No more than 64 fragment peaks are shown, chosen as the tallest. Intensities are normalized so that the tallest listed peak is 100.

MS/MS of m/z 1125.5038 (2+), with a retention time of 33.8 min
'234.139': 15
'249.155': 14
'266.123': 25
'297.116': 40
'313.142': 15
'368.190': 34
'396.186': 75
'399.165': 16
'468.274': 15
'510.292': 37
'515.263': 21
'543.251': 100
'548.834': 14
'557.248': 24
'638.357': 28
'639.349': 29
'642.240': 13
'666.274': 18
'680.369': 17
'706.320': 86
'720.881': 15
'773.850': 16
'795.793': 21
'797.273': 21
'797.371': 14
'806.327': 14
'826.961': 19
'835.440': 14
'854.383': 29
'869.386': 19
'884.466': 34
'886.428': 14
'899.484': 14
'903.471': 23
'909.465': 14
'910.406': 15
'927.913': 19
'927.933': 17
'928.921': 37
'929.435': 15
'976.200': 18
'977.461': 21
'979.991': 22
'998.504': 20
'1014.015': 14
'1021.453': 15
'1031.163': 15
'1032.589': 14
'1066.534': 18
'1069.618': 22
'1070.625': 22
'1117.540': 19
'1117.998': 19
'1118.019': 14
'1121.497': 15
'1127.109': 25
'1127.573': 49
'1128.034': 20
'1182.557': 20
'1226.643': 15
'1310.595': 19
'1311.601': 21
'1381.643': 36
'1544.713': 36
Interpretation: [Glu->pyro-Glu]-EGQVFYYAEDYHQQYLSK (0.75)
Peaks accounted for: 297.12 (b3) | 368.19 (a4) | 396.19 (b4) | 510.29 (y4) | 515.26 (a5) | 543.25 (b5) | 557.25 (YHQQ internal) | 638.36 (y5) | 706.32 (b6) | 854.38 (y13++) | 869.39 (b7) | 886.43 (y7-NH3) | 903.47 (y7) | 927.91 (y14++) | 977.46 (y15++) | 1066.53 (y8) | 1310.60 (y10) | 1311.60 (y10 M+1) | 1381.64 (y11) | 1544.71 (y12)

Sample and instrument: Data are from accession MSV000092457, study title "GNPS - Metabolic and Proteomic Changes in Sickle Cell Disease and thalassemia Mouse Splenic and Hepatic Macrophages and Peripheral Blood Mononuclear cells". The sample material stems from Mus musculus. Macrophages isolated from spleen and liver, plus peripheral blood mononuclear cells, from mice; metabolomic and proteomic LC-MS on a timsTOF Pro 2. Recorded for this sample: material: spleen macrophages; health: beta-thalassemia; genotype: Hbbth3/+ (heterozygous beta1/beta2 globin deletion). The peptides result from digestion with trypsin. The peptides were measured on timsTOF Pro 2.